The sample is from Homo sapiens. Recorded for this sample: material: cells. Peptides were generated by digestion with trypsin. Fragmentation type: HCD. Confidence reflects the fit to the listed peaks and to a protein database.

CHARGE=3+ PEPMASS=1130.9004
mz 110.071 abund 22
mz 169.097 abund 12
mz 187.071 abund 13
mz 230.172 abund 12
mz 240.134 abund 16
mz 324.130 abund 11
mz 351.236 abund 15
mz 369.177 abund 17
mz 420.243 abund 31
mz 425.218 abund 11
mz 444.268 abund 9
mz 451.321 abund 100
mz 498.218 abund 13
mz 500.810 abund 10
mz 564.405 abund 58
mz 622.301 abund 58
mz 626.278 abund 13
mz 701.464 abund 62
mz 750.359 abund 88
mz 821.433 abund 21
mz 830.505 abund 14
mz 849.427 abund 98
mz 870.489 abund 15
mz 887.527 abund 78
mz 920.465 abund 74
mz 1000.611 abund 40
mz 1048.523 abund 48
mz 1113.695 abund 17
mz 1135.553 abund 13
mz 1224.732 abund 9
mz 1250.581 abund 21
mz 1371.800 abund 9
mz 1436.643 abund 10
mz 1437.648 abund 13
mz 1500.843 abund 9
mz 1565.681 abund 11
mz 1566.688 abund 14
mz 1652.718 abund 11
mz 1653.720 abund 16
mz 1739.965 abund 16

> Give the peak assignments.
110.07 imm(H) | 169.10 int. PA | 187.07 int. GE | 240.13 int. PAA | 324.13 int. GEH | 351.24 y3++ | 369.18 int. PAAE | 420.24 b1 | 444.27 y5++ | 451.32 y1 | 498.22 int. PAAEE | 500.81 y6++ | 564.41 y2 | 622.30 b3 | 626.28 int. PAAEEQ | 701.46 y3 | 750.36 b4 | 821.43 a5 | 830.51 y4 | 849.43 b5 | 887.53 y5 | 920.47 b6 | 1000.61 y6 | 1048.52 b7 | 1113.70 y7 | 1135.55 b8 | 1224.73 y8-NH3 | 1250.58 b9 | 1436.64 b11 | 1437.65 b11 M+1 | 1565.68 b12 | 1566.69 b12 M+1 | 1652.72 b13 | 1653.72 b13 M+1

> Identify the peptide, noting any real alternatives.
[+304.2071]-DSDQVAQSDGEESPAAEEQLLGEHIK[+304.2071] (99%)

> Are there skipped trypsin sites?
No missed cleavages.

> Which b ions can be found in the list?
b1, b3, b4, b5, b6, b7, b8, b9, b11, b12 and b13.